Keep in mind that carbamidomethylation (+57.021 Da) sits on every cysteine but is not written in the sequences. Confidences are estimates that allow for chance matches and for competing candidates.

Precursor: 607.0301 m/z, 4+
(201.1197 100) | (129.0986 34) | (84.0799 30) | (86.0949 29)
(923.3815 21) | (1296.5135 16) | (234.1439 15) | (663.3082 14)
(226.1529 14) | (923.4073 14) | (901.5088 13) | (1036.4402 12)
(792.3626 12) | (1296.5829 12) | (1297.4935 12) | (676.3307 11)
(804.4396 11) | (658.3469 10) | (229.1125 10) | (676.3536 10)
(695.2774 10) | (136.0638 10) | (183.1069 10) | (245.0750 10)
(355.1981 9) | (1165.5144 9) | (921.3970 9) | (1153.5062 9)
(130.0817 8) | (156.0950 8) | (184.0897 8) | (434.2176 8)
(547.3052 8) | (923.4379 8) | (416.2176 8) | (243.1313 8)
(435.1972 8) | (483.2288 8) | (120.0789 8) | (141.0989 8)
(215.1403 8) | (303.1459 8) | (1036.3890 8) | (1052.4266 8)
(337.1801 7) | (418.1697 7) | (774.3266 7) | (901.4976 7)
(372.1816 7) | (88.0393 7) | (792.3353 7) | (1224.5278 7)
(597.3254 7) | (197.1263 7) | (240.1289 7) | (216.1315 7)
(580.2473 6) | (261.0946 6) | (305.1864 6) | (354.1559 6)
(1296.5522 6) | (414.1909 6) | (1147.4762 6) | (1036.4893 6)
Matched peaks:
ion	m/z
a2	201.1197
immonium K-NH3	84.0799
immonium L/I	86.0949
b7	923.3815
y2	234.1439
y7	804.4396
y6-H2O	658.3469
y6	676.3536
internal PKE	355.1981
y4	434.2176
y5	547.3052
y4-H2O	416.2176
internal YRD	435.1972
y8	901.4976
a1	88.0393
internal PKEIE	597.3254
y2-H2O	216.1315
y3	305.1864
b8	1036.4893
Sequence: DIMEYRDLDEEDPKEIEASK, 90%
PTMs: none; Molecular formula: C102H161N25O41S; Theoretical neutral mass: 2424.1003 Da; Intensity explained: 42%; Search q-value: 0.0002; Residues the ladder does not order: D1-D7, D9-D12, S19-K20

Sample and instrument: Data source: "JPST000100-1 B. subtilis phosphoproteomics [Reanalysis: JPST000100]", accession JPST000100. Sample source (organism): Bacillus subtilis. Recorded for this sample: extract: phosphopeptide enrichment. The digestion used trypsin. Instrument: TripleTOF 5600.